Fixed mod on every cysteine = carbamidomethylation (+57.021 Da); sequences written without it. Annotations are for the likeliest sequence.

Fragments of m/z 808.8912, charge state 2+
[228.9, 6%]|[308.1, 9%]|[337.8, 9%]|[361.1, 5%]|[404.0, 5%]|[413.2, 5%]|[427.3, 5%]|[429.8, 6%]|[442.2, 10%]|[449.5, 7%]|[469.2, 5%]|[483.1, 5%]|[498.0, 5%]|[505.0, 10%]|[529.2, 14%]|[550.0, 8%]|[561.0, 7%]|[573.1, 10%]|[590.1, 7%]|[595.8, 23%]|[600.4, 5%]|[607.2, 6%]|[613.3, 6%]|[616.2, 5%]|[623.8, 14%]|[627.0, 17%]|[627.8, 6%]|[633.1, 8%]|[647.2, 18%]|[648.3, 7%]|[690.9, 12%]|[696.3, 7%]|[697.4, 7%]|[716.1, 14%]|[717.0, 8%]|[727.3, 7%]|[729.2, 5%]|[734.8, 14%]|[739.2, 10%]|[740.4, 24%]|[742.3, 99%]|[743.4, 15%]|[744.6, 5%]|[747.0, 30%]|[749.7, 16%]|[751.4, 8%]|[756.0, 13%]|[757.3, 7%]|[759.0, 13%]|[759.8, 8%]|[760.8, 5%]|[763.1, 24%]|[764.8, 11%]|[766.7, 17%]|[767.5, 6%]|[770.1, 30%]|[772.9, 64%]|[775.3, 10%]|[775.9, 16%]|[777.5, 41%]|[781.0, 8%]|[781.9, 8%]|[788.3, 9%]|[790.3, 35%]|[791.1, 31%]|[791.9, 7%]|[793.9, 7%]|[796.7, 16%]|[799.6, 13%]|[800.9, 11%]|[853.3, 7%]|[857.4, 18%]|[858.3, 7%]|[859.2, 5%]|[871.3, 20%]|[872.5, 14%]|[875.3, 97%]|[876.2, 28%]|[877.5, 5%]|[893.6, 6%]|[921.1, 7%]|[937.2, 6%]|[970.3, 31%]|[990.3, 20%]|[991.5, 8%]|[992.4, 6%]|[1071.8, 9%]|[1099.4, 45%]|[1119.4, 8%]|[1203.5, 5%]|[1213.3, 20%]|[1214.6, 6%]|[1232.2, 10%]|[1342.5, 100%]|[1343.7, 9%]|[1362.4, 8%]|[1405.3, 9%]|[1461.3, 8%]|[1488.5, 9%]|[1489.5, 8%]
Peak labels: 404.0 y3+; 647.2 y5+; 875.3 y7+; 990.3 y8+; 1119.4 y9+; 498.0 b4+; 742.3 b6+; 871.3 b7+; 970.3 b8+; 1099.4 b9+; 1213.3 b10+; 1342.5 b11+; 729.2 y6-NH3+; 853.3 b7-H2O+; 799.6 precursor-H2O++; 648.3 y5+ 13C; 743.4 b6+ 13C; 876.2 y7+ 13C; 991.5 y8+ 13C
Assignment: VRELEN(deam)EVENEQK (99%)
Modifications: deamidation on N6
Calculated mass: 1615.7689 Da
Share of listed intensity explained: 37%
Cleavages seen: 8 of 12
Order not shown by the fragments: V1-L4, Q12-K13

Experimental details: The peptides come from proteins digested with trypsin. The method of fragmentation was CID. Expect fragment mass errors of up to 0.5 m/z.